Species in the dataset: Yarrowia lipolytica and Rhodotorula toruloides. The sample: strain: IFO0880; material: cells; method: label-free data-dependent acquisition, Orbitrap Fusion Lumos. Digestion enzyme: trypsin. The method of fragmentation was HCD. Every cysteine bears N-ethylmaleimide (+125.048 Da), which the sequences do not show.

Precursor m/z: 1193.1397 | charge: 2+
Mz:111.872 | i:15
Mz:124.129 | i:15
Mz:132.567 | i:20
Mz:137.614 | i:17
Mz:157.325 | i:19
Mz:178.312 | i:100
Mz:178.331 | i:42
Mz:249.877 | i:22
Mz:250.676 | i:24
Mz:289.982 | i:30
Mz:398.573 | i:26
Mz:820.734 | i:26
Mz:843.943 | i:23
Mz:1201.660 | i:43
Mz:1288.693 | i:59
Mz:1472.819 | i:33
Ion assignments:
  1201.660 y11
  1288.693 y12
  1472.819 y14
Candidate: LVNGISDDVALSPNAFVSRPSVK
Estimated probability: 0.60
Precursor neutral mass: 2384.265 Da